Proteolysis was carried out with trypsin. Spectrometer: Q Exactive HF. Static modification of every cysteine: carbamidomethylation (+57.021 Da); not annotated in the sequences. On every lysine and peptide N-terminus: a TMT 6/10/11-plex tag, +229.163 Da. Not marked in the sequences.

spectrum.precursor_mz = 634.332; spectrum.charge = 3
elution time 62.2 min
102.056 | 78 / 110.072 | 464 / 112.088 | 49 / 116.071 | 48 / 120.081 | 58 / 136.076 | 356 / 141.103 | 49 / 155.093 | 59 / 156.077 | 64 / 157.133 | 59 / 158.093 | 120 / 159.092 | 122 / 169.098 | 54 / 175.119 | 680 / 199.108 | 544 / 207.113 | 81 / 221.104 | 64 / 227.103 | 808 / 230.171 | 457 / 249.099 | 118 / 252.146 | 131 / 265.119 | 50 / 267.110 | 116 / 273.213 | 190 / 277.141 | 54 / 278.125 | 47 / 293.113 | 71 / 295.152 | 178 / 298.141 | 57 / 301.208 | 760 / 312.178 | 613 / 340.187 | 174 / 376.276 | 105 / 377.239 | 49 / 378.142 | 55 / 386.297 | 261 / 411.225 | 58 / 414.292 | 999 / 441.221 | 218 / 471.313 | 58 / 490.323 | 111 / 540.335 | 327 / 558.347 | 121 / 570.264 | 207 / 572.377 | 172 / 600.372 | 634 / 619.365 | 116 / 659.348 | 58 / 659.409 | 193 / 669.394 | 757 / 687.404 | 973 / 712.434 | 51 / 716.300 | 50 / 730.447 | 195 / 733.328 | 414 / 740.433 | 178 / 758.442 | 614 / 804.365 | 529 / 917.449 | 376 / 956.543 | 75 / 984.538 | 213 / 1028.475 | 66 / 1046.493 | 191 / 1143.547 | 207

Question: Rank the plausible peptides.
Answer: AIWSAPELAYEEHR 0.99

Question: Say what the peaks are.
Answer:
immonium E 102.056
immonium H 110.072
immonium R-NH3 112.088
immonium Y 136.076
internal AP-CO 141.103
y1-NH3 158.093
immonium W 159.092
internal AP 169.098
y1 175.119
internal PE-CO 199.108
internal PE 227.103
tag ion 230.171
internal EH-H2O 249.099
internal YE-CO 265.119
internal EH 267.110
a1 273.213
internal YE 293.113
y2-NH3 295.152
internal APE 298.141
b1 301.208
y2 312.178
internal PEL 340.187
a2 386.297
internal APEL 411.225
b2 414.292
y3 441.221
y4 570.264
a3 572.377
b3 600.372
a4 659.409
b4-H2O 669.394
b4 687.404
y5-NH3 716.300
a5 730.447
y5 733.328
b5-H2O 740.433
b5 758.442
y6 804.365
y7 917.449
a7 956.543
b7 984.538
y8-H2O 1028.475
y8 1046.493
y9 1143.547

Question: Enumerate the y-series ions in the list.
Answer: y1, y2, y3, y4, y5, y6, y7, y8 and y9.

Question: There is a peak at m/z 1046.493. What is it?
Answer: It is y8 at m/z 1046.493: the last 8 residues (ELAYEEHR), charge 1+.

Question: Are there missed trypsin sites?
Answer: Zero missed sites.